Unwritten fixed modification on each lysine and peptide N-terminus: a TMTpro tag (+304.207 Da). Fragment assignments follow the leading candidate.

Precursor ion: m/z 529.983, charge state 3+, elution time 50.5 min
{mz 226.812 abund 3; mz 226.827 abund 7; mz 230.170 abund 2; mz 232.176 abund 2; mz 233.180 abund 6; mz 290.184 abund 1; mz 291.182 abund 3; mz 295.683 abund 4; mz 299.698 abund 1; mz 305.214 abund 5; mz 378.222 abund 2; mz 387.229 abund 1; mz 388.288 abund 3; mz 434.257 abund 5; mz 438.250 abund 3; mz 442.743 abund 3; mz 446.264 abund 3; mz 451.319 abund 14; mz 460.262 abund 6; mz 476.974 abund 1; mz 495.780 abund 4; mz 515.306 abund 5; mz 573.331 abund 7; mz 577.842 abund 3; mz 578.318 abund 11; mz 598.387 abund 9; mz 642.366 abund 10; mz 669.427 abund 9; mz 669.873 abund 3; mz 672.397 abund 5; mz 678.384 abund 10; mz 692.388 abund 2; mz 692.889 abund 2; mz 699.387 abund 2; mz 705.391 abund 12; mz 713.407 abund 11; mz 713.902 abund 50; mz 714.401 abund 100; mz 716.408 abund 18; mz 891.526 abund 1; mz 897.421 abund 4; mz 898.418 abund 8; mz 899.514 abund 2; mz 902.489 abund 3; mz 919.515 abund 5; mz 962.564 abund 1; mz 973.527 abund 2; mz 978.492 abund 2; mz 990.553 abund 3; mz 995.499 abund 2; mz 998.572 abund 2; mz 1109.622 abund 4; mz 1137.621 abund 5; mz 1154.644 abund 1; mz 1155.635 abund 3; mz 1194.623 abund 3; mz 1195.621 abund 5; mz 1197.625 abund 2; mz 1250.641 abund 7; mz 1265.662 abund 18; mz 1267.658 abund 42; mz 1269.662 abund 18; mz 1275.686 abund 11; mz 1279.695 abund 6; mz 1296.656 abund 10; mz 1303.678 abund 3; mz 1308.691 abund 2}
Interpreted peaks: 451.319 (y1) | 598.387 (y2) | 299.698 (y2(2+)) | 669.427 (y3) | 899.514 (y5) | 577.842 (y7(2+)) | 434.257 (b1) | 295.683 (b2(2+)) | 919.515 (b5) | 460.262 (b5(2+)) | 990.553 (b6) | 495.780 (b6(2+)) | 1137.621 (b7) | 291.182 (y2-NH3(2+)) | 573.331 (b2-NH3) | 672.397 (b3-NH3) | 387.229 (b4-NH3(2+)) | 902.489 (b5-NH3) | 973.527 (b6-NH3) | 891.526 (a5) | 962.564 (a6) | 1109.622 (a7) | 305.214 (whole tag)
First choice: ERVTEAFK, confident, 99%
Modifications: only the fixed ones
Calculated mass: 1586.9277 Da
Matched intensity: 20%
Bond coverage: 6 of 7
Precursor neutral mass: 1586.927 Da
Residues whose order the peaks leave open: T4-E5

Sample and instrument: The protease here was trypsin. The mass spectrometer used for acquisition was Orbitrap Fusion Lumos.